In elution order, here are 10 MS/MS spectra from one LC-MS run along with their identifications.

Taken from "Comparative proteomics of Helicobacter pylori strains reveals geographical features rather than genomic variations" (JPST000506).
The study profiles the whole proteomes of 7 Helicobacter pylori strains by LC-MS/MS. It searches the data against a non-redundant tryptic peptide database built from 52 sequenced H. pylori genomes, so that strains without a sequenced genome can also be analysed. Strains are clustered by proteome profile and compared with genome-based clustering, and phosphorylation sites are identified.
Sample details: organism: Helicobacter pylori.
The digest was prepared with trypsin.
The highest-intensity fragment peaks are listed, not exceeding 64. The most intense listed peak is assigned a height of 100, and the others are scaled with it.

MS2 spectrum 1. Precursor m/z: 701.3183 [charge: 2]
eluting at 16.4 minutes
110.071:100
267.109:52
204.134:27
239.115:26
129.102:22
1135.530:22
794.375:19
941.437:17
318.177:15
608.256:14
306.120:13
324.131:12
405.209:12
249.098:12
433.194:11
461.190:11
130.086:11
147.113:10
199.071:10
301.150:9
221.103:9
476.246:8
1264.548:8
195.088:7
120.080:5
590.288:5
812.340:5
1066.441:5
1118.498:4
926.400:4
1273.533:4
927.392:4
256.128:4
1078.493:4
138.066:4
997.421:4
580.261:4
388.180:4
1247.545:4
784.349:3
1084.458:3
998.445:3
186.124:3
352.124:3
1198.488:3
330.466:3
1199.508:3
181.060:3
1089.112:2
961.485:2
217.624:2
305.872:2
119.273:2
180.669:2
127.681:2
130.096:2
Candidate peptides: {"HEGHFGFNASNGK": 0.99}
Modified residues: none; Formula: C61H84N20O19; Precursor mass error: -0.1 ppm; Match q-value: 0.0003; Protein match: Chaperonin GroEL (groEL, P42383); Position in protein: 469-481; Residues whose order the peaks leave open: G6-F7
Annotation: 110.071 Imm-H, 267.109 b2, 204.134 y2, 239.115 a2, 129.102 y1-H2O, 1135.530 y11, 794.375 y8, 941.437 y9, 318.177 y3, 608.256 b5, 306.120 b3-H2O, 324.131 b3, 405.209 y4, 249.098 b2-H2O, 433.194 a4, 461.190 b4, 130.086 y1-NH3, 147.113 y1, 301.150 y3-NH3, 476.246 y5, 1264.548 y12, 195.088 int. GH, 120.080 Imm-F, 590.288 y6, 812.340 b7, 1066.441 b10-H2O, 1118.498 y11-NH3, 926.400 b8, 1078.493 y10, 997.421 b9, 580.261 a5, 388.180 y4-NH3, 1247.545 y12-NH3, 784.349 a7, 1084.458 b10, 186.124 y2-H2O, 1198.488 b11

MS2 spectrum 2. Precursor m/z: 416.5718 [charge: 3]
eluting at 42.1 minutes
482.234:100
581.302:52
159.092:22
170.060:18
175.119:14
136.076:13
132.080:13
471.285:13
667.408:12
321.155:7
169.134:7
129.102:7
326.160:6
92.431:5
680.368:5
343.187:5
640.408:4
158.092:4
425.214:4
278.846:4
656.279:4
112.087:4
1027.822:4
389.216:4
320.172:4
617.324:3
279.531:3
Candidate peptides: {"WRKPVVGSYR": 0.99}
Modified residues: none; Formula: C58H90N18O13; Precursor mass error: +0.1 ppm; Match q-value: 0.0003; Residues whose order the peaks leave open: W1-R2, S8-Y9
Annotation: 482.234 y4, 581.302 y5, 159.092 Imm-W, 175.119 y1, 136.076 Imm-Y, 471.285 b3, 667.408 b5, 321.155 y2-NH3, 326.160 b2-NH3, 680.368 y6, 343.187 b2, 158.092 y1-NH3, 425.214 y3, 112.087 Imm-R-NH3, 389.216 y7(2+), 320.172 y2-H2O

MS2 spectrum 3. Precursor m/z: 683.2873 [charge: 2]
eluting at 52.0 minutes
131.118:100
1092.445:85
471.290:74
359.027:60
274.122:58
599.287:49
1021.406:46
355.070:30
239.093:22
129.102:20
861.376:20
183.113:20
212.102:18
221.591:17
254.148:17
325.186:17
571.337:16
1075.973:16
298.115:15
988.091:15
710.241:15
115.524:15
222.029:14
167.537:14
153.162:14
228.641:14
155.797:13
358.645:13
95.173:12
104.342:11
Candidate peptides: {"LC(+57.02)AC(+57.02)FDGEHTR": 0.90}
Modified residues: carbamidomethylation on C2 and carbamidomethylation on C4; Formula: C55H84N18O19S2; Precursor mass error: -0.1 ppm; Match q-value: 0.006; Residues whose order the peaks leave open: L1-C2, F5-D6, G7-R11
Annotation: 1092.445 y9, 274.122 b2, 599.287 y5, 1021.406 y8, 861.376 y7

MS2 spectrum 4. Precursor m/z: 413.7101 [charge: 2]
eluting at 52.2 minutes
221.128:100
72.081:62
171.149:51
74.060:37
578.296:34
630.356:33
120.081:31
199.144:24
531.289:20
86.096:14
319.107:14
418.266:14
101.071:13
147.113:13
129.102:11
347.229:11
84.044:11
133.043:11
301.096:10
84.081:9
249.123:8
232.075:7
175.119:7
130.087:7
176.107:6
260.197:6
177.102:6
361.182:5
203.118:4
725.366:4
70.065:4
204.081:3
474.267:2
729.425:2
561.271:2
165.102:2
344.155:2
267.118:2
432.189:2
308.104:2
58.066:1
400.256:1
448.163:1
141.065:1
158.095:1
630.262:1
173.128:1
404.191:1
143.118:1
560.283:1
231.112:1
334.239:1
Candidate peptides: {"TFC(+57.02)ASLK": 0.99}
Modified residues: carbamidomethylation on C3; Formula: C36H59N9O11S; Precursor mass error: +0.2 ppm; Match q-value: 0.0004; Residues whose order the peaks leave open: none
Annotation: 221.128 a2, 74.060 a1, 578.296 y5, 120.081 Imm-F, 86.096 Imm-L/I, 319.107 int. C(+57.02)AS, 418.266 y4, 147.113 y1, 129.102 y1-H2O, 347.229 y3, 133.043 Imm-C(cam), 301.096 int. C(+57.02)AS-H2O, 84.081 Imm-K-NH3, 249.123 b2, 232.075 int. C(+57.02)A, 130.087 y1-NH3, 260.197 y2, 725.366 y6, 204.081 int. C(+57.02)A-CO, 561.271 y5-NH3, 432.189 int. C(+57.02)ASL, 308.104 int. FC(+57.02), 400.256 y4-H2O, 560.283 y5-H2O, 231.112 b2-H2O

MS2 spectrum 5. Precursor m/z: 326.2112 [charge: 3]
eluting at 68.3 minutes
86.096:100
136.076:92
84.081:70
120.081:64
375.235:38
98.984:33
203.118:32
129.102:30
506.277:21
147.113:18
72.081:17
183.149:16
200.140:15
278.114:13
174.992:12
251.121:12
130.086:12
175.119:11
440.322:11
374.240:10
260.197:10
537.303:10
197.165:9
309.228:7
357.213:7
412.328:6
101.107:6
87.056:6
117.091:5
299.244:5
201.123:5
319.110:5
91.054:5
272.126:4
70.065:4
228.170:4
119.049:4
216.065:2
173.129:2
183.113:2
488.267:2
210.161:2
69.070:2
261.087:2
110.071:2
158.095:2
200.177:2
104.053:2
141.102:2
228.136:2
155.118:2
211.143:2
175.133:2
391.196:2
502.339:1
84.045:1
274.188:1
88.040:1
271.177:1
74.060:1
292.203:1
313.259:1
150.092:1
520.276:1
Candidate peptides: {"KVVLYNIK": 0.98}
Modified residues: none; Formula: C47H81N11O11; Precursor mass error: +0.1 ppm; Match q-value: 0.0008; Residues whose order the peaks leave open: K1-V2, V3-L4
Annotation: 86.096 Imm-L/I, 136.076 Imm-Y, 84.081 Imm-K-NH3, 375.235 y6(2+), 129.102 y1-H2O, 147.113 y1, 72.081 Imm-V, 200.140 int. NI-CO, 278.114 int. YN, 130.086 y1-NH3, 440.322 b4, 374.240 y3, 260.197 y2, 537.303 y4, 309.228 b3-H2O, 357.213 y3-NH3, 412.328 a4, 101.107 a1, 87.056 Imm-N, 299.244 a3, 228.170 b2, 210.161 b2-H2O, 200.177 a2, 228.136 int. NI, 155.118 b3-H2O(2+), 211.143 b2-NH3, 391.196 int. LYN, 74.060 y1(2+), 520.276 y4-NH3

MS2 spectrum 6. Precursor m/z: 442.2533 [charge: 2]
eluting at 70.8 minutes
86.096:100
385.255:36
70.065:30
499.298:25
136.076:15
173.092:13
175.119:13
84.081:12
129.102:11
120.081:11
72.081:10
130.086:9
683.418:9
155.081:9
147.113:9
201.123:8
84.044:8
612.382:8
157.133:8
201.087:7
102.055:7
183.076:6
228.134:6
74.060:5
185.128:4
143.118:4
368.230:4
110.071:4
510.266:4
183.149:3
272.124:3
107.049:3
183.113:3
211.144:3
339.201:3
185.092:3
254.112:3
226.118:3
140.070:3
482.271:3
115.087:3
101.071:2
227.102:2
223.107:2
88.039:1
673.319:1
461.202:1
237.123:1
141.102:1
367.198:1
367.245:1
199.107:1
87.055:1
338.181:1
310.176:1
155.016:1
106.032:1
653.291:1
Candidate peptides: {"EAALNPLR": 0.99}
Modified residues: none; Formula: C38H66N12O12; Precursor mass error: -0.3 ppm; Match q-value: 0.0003; Residues whose order the peaks leave open: E1-A2, P6-L7
Annotation: 86.096 Imm-L/I, 385.255 y3, 70.065 Imm-P, 499.298 y4, 173.092 a2, 175.119 y1, 683.418 y6, 84.044 Imm-E-H2O, 612.382 y5, 157.133 int. AL-CO, 201.087 b2, 102.055 a1, 183.076 b2-H2O, 228.134 int. LN, 185.128 int. AL, 368.230 y3-NH3, 183.149 int. PL-CO, 272.124 b3, 211.144 int. PL, 254.112 b3-H2O, 482.271 y4-NH3, 367.198 b4-H2O, 367.245 y3-H2O, 87.055 Imm-N

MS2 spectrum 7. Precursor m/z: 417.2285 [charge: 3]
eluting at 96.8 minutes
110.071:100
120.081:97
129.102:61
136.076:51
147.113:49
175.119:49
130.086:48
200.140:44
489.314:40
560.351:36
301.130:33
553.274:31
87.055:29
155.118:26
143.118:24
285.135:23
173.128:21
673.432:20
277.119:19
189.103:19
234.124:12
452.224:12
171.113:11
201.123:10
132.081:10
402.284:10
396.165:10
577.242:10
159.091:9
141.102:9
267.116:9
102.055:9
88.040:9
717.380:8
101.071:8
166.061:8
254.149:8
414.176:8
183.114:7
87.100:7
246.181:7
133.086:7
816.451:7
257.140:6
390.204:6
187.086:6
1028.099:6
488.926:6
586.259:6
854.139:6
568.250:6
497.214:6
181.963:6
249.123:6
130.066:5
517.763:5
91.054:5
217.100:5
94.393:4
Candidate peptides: {"YHFEIASVKR": 0.99}
Modified residues: none; Formula: C58H88N16O15; Precursor mass error: +1.7 ppm; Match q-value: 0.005; Protein match: Glycine--tRNA ligase alpha subunit (glyQ, A0ABD7CCQ7); Position in protein: 204-213; Residues whose order the peaks leave open: Y1-H2, F3-E4, V8-K9
Annotation: 110.071 Imm-H, 120.081 Imm-F, 136.076 Imm-Y, 175.119 y1, 489.314 y4, 560.351 y5, 301.130 b2, 673.432 y6, 402.284 y3, 396.165 int. HFE-H2O, 577.242 b4, 102.055 Imm-E, 414.176 int. HFE, 390.204 int. FEI

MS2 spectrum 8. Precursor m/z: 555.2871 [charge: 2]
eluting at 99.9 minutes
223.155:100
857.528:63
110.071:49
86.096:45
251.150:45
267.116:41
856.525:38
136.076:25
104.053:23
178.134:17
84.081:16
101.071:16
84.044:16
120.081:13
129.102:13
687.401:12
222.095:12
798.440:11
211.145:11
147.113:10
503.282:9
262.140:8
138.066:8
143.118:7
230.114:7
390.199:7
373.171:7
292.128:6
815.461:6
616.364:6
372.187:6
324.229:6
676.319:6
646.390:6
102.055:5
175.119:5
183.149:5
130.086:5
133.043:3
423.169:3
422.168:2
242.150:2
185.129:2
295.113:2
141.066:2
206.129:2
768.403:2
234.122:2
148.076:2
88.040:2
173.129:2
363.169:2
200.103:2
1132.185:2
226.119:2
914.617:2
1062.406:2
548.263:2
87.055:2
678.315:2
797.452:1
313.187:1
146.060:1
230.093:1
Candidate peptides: {"MYQALIQDK": 0.99}
Modified residues: none; Formula: C49H80N12O15S; Precursor mass error: +0.9 ppm; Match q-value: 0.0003; Protein match: DNA polymerase I (polA, Q9ZJE9); Position in protein: 230-238; Residues whose order the peaks leave open: M1-Y2
Annotation: 86.096 Imm-L/I, 267.116 a2, 136.076 Imm-Y, 104.053 Imm-M, 84.081 Imm-K-NH3, 101.071 Imm-Q, 84.044 Imm-Q-NH3, 129.102 y1-H2O, 687.401 y6, 798.440 y7-NH3, 147.113 y1, 503.282 y4, 262.140 y2, 390.199 y3, 373.171 y3-NH3, 815.461 y7, 616.364 y5, 372.187 y3-H2O, 130.086 y1-NH3, 423.169 b3, 295.113 b2, 88.040 Imm-D, 797.452 y7-H2O, 313.187 int. QAL

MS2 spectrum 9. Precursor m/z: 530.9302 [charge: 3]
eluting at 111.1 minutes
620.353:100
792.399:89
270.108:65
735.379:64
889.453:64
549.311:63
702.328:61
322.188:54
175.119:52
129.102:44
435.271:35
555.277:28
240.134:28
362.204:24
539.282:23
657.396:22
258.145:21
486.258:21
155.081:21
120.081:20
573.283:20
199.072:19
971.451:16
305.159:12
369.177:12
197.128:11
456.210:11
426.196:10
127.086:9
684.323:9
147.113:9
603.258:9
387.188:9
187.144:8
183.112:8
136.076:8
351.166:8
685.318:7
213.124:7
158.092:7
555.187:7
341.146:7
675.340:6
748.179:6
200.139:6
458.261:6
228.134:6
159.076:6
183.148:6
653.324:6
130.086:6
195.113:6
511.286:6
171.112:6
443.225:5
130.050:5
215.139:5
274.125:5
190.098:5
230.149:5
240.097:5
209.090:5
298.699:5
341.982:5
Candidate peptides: {"KEEVSEPGDANIFR": 0.99}
Modified residues: none; Formula: C68H107N19O25; Precursor mass error: +0.1 ppm; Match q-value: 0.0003; Protein match: Transcriptional regulatory protein ArsR (arsR, O24973); Position in protein: 122-135; Residues whose order the peaks leave open: K1-E2
Annotation: 620.353 y5, 792.399 y7, 270.108 int. PGD, 735.379 y6, 889.453 y8, 549.311 y4, 702.328 b6, 322.188 y2, 175.119 y1, 435.271 y3, 555.277 b5-H2O, 240.134 b2-H2O, 258.145 b2, 486.258 b4, 155.081 int. PG, 120.081 Imm-F, 573.283 b5, 305.159 y2-NH3, 369.177 b3-H2O, 127.086 int. PG-CO, 684.323 b6-H2O, 387.188 b3, 158.092 y1-NH3, 341.146 int. PGDA, 200.139 int. NI-CO, 458.261 a4, 228.134 int. NI, 230.149 a2

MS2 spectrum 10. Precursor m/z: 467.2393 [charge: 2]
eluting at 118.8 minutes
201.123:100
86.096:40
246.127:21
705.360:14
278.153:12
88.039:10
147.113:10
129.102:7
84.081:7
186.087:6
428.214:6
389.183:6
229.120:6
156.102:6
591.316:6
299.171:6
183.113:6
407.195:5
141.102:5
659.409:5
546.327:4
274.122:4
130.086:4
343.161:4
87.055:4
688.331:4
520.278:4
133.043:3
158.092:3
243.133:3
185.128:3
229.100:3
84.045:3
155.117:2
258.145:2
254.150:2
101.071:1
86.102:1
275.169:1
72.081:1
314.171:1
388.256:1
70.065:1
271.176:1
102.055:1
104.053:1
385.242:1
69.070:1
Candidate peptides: {"DINALEMK": 0.99}
Modified residues: none; Formula: C39H68N10O14S; Precursor mass error: +0.4 ppm; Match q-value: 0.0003; Residues whose order the peaks leave open: D1-I2
Annotation: 201.123 a2, 86.096 Imm-L/I, 705.360 y6, 278.153 y2, 88.039 a1, 147.113 y1, 129.102 y1-H2O, 84.081 Imm-K-NH3, 186.087 int. NA, 428.214 int. NALE, 389.183 y3-H2O, 229.120 b2, 591.316 y5, 299.171 int. INA, 407.195 y3, 130.086 y1-NH3, 343.161 b3, 87.055 Imm-N, 688.331 y6-NH3, 520.278 y4, 158.092 int. NA-CO, 243.133 int. LE, 185.128 int. AL, 84.045 Imm-E-H2O, 314.171 int. ALE, 102.055 Imm-E, 104.053 Imm-M